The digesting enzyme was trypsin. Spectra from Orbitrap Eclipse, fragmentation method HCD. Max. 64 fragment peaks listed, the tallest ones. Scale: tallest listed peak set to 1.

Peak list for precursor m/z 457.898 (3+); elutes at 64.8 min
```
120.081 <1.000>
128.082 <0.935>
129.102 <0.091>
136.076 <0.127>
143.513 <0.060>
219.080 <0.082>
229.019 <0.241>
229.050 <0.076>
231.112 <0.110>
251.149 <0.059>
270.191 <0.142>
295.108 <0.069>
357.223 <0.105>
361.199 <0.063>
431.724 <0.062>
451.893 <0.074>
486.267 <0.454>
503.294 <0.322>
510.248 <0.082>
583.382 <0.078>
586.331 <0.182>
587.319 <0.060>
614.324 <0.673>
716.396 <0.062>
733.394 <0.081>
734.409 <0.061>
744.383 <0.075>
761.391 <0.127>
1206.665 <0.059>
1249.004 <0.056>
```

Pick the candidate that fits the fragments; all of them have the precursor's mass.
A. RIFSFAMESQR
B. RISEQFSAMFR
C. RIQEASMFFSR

RISEQFSAMFR, choice B.

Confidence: secure, 99%
Fragment annotation: 270.19 [b(2) +RI] | 357.22 [b(3) +S] | 486.27 [b(4) +E] | 614.32 [b(5) +Q] | 761.39 [b(6) +F] | 586.33 [a(5)] | 733.39 [a(6)] | 451.89 [precursor-H2O^3+] | 120.08 [F immonium]